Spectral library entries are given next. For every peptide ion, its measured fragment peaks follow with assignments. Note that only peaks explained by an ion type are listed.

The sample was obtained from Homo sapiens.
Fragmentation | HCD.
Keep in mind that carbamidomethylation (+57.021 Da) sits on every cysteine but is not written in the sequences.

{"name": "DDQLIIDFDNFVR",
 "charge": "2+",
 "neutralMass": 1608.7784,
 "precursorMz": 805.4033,
 "mz": [120.081, 175.119, 199.180, 201.124, 203.066, 214.155, 227.176, 229.118, 231.061, 242.149, 244.093, 274.186, 331.126, 341.109, 355.233, 357.176, 359.119, 421.256, 444.208, 454.193, 455.179, 472.204, 518.273, 535.298, 557.292, 567.280, 585.287, 650.327, 797.392, 895.401, 912.419, 1008.477, 1025.504, 1121.562, 1138.588, 1251.672],
 "intensity": [53, 105, 25, 13, 45, 33, 15, 15, 185, 29, 65, 36, 24, 73, 10, 34, 796, 27, 74, 38, 35, 472, 10, 214, 27, 11, 81, 74, 308, 12, 464, 30, 1000, 10, 572, 175],
 "label": ["imm F", "y1", "internal-LI-CO", "internal-ID-CO", "a2", "internal-QL-CO", "internal-LI", "internal-ID", "b2", "internal-QL", "internal-DQ", "y2", "a3", "b3-H2O", "internal-QLI", "internal-DQL", "b3", "y3", "a4", "b4-H2O", "b4-NH3", "b4", "y4-NH3", "y4", "a5", "b5-H2O", "b5", "y5", "y6", "y7-NH3", "y7", "y8-NH3", "y8", "y9-NH3", "y9", "y10"]}
Probability: 0.90

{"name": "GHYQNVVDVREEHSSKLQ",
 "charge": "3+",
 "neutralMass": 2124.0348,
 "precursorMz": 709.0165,
 "mz": [101.071, 110.071, 130.050, 136.075, 147.076, 167.092, 195.087, 216.133, 243.133, 260.160, 273.134, 292.129, 301.127, 340.141, 358.149, 388.256, 475.285, 486.207, 514.257, 562.317, 598.307, 600.249, 606.818, 703.007, 703.348, 713.867, 820.422, 820.916, 869.397, 875.937, 876.434, 884.446, 913.413, 933.441, 933.942, 957.469, 965.983, 981.472],
 "intensity": [53, 224, 138, 76, 326, 226, 1000, 41, 31, 154, 28, 51, 34, 46, 261, 70, 30, 67, 28, 38, 31, 30, 512, 26, 44, 52, 92, 108, 28, 71, 85, 171, 112, 34, 49, 51, 205, 35],
 "label": ["imm Q", "imm H", "y1-NH3", "imm Y", "y1", "a2", "b2", "internal-SK", "y2-NH3", "y2", "internal-HY-CO", "internal-YQ", "internal-HY", "b3-H2O", "b3", "y3", "y4", "b4", "internal-VREE", "y5", "y10-NH3++", "b5", "y10++", "precursor-H2O+++", "precursor-NH3+++", "y12++", "y14++", "y14++ 13C", "b15++", "y15-NH3++", "y15-NH3++ 13C", "y15++", "b8", "b16++", "b16++ 13C", "y8", "y16++", "b17-NH3++"]}
Probability: 0.99

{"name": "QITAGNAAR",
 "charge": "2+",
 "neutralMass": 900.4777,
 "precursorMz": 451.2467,
 "mz": [129.066, 145.097, 158.093, 173.093, 175.119, 214.155, 224.140, 225.124, 229.132, 242.151, 243.109, 246.157, 317.194, 325.188, 326.170, 431.236, 442.242, 488.258, 559.294, 643.319, 660.343, 773.433],
 "intensity": [126, 47, 20, 46, 154, 276, 163, 79, 20, 97, 26, 26, 32, 31, 167, 119, 202, 745, 340, 32, 1000, 28],
 "label": ["internal-AG", "internal-TA-CO", "y1-NH3", "internal-TA", "y1", "a2", "b2-H2O", "b2-NH3", "y2-NH3", "b2", "internal-AGN", "y2", "y3", "b3-H2O", "b3-NH3", "y4", "precursor-H2O++", "y5", "y6", "y7-NH3", "y7", "y8"]}
Probability: 0.99